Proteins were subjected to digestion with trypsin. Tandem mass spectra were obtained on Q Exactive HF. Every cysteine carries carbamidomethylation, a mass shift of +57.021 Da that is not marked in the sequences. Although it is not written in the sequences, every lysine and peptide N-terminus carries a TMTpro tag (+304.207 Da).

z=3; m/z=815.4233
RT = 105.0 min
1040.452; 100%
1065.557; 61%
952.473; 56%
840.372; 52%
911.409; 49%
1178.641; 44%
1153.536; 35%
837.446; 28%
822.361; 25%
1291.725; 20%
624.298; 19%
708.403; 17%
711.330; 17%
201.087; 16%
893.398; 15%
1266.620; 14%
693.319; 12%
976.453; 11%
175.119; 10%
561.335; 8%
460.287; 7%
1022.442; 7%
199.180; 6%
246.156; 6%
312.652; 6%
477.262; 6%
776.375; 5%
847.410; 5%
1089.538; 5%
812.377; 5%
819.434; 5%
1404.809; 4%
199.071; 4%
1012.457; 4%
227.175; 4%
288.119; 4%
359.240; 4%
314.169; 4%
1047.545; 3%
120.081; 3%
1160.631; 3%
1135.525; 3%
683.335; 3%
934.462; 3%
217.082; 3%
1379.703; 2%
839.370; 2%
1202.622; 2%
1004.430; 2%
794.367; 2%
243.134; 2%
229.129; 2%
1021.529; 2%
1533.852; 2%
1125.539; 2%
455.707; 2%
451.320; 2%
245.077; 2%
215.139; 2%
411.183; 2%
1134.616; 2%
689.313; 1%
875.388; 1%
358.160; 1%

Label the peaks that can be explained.
- 175.119: y1 +R
- 246.156: y2 +A
- 359.240: y3 +L
- 460.287: y4 +T
- 561.335: y5 +T
- 708.403: y6 +F
- 837.446: y7 +E
- 952.473: y8 +D
- 1065.557: y9 +L
- 1178.641: y10 +I
- 1291.725: y11 +L
- 1404.809: y12 +L
- 1533.852: y13 +E
- 477.262: b2 +GD
- 624.298: b3 +M(+15.99)
- 711.330: b4 +S
- 840.372: b5 +E
- 911.409: b6 +A
- 1040.452: b7 +E
- 1153.536: b8 +L
- 1266.620: b9 +L
- 1379.703: b10 +I
- 229.129: y2-NH3
- 819.434: y7-H2O
- 934.462: y8-H2O
- 1047.545: y9-H2O
- 1160.631: y10-H2O
- 693.319: b4-H2O
- 776.375: b5-CH4SO
- 822.361: b5-H2O
- 847.410: b6-CH4SO
- 893.398: b6-H2O
- 976.453: b7-CH4SO
- 1022.442: b7-H2O
- 1089.538: b8-CH4SO
- 1135.525: b8-H2O
- 1202.622: b9-CH4SO
- 683.335: a4
- 812.377: a5
- 1012.457: a7
- 1125.539: a8
- 199.071: SE-H2O internal
- 199.180: LL-CO internal
- 201.087: EA internal
- 215.139: TL internal
- 217.082: SE internal
- 227.175: LL internal
- 243.134: EL internal
- 245.077: DE internal
- 288.119: SEA internal
- 314.169: AEL internal
- 358.160: LDE internal
- 120.081: immonium F

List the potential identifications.
GDM(+15.99)SEAELLILDEFTTLAR, high, 99%

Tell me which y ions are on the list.
y1, y2, y3, y4, y5, y6, y7, y8, y9, y10, y11, y12 and y13.